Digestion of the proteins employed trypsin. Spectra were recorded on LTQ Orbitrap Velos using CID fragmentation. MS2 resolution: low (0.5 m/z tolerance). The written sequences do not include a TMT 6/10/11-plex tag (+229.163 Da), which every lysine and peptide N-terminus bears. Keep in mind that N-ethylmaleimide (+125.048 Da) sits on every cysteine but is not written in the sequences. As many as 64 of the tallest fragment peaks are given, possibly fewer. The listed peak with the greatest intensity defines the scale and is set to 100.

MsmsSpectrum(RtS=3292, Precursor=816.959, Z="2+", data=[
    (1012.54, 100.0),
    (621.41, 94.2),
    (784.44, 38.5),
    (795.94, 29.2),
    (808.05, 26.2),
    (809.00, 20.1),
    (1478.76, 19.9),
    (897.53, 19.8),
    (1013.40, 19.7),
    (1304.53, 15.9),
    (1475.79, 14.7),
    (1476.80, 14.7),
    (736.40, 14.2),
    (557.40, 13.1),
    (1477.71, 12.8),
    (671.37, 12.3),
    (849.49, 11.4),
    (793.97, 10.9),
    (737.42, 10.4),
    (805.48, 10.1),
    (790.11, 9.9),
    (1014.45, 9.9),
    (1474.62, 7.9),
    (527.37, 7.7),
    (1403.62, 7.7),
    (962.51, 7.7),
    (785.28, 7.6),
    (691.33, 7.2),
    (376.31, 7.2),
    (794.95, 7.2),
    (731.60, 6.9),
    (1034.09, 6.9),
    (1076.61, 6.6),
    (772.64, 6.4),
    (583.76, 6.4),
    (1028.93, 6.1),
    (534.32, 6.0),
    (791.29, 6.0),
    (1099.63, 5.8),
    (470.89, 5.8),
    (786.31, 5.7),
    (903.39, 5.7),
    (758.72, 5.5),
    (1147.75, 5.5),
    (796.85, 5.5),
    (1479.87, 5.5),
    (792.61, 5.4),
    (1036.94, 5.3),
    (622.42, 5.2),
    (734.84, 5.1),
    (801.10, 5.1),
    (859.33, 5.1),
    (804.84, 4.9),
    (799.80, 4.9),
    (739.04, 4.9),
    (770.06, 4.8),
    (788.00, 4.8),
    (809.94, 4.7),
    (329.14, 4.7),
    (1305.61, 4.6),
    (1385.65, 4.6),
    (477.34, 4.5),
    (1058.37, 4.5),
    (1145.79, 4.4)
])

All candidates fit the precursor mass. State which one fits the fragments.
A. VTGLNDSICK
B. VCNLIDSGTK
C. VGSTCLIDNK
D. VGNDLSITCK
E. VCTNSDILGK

B. Matches among the b and y ions: 4 for A, 16 for B, 4 for C, 3 for D and 7 for E.

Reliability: very strong, 99%
Labelled peaks: 376.31 = y1, 477.34 = y2, 534.32 = y3, 621.41 = y4, 736.40 = y5, 849.49 = y6, 962.51 = y7, 1076.61 = y8, 1304.53 = y9, 329.14 = b1, 557.40 = b2, 671.37 = b3, 784.44 = b4, 897.53 = b5, 1012.54 = b6, 1099.63 = b7, 808.05 = parent-H2O 2+, 622.42 = y4 M+1, 785.28 = b4 M+1, 1013.40 = b6 M+1, 1305.61 = y9 M+1